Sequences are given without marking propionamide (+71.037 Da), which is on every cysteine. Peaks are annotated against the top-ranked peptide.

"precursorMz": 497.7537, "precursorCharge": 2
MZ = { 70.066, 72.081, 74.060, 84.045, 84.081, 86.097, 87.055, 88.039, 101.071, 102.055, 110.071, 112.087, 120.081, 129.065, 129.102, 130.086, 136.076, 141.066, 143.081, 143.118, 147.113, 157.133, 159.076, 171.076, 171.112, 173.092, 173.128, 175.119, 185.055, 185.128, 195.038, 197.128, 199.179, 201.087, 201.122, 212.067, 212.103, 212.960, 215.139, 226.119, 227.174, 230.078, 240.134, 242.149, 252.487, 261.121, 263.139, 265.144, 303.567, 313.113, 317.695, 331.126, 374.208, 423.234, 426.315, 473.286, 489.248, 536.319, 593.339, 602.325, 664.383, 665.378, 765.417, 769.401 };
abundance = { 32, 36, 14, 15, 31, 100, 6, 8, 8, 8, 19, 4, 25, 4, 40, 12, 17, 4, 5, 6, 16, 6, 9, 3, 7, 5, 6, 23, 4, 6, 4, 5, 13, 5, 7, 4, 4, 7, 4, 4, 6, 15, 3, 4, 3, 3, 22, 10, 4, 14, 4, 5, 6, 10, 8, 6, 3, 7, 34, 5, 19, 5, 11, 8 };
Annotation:
imm T: 74.06
imm L/I: 86.10
imm N: 87.06
a1: 88.04
imm R-NH3: 112.09
imm F: 120.08
y1: 175.12
b2-H2O: 212.07
b2: 230.08
internal AGI: 242.15
b3-H2O: 313.11
b3: 331.13
y7-H2O++: 374.21
y3: 423.23
y4: 536.32
y5: 593.34
y6: 664.38
y7: 765.42
Potential peptides: {"DNTAGIFTR": 0.99}
Calculated mass: 993.4880 Da | Precursor mass error: +4.9 ppm | Intensity explained: 41% | Backbone bonds with an ion: 6 of 8 | Protein match: Cadherin-6 (CDH6, Q3SWX5) | Organism: Bos taurus | Stretches of unproven order: D1-N2, F7-T8

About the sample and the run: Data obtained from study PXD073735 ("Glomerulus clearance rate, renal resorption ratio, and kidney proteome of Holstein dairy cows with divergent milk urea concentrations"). The analysed material came from Bos taurus. The sample: strain: German Holstein; material: kidney cortex and medulla; medium: total mixed ration, 15% crude protein. Enzymatic digestion was performed using trypsin. Analysis was carried out on Q Exactive HF.